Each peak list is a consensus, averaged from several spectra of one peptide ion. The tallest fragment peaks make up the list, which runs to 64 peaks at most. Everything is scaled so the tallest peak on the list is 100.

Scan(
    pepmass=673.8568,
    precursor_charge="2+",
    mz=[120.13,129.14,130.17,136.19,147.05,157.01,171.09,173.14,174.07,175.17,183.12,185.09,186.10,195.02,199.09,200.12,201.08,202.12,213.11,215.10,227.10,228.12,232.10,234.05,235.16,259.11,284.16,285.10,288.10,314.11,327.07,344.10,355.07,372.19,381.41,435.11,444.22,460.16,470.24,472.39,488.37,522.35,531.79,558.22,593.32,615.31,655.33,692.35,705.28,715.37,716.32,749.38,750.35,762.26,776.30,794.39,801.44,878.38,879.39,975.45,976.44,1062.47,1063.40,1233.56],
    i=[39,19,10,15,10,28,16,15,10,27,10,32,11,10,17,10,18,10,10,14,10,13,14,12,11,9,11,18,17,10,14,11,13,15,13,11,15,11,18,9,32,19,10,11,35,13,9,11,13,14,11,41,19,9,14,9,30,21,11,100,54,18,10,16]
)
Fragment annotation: 175.17 -> y1 +R | 288.10 -> y2 +L | 435.11 -> y3 +F | 522.35 -> y4 +S | 593.32 -> y5 +A | 692.35 -> y6 +V | 749.38 -> y7 +G | 878.38 -> y8 +E | 975.45 -> y9 +P | 488.37 -> y9^2 | 1062.47 -> y10 +S | 531.79 -> y10^2 | 1233.56 -> y12 +GN | 171.09 -> b2 +IG | 285.10 -> b3 +N | 372.19 -> b4 +S | 655.33 -> b7 +PEG | 157.01 -> y1-H2O | 355.07 -> b4-NH3 | 344.10 -> a4 | 120.13 -> immonium F | 750.35 -> y7 iso1 | 879.39 -> y8 iso1 | 976.44 -> y9 iso1 | 1063.40 -> y10 iso1
Possible identities:
1. IGNSPEGVASFLR (prob. 99%)
PTMs: none | Backbone bonds with an ion: 12 of 12 | Order not fixed by the main ion series: none

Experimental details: In terms of species, the sample is from Zea mays. Dissociation method: HCD. The fragment scans are low resolution (about ±0.5 m/z).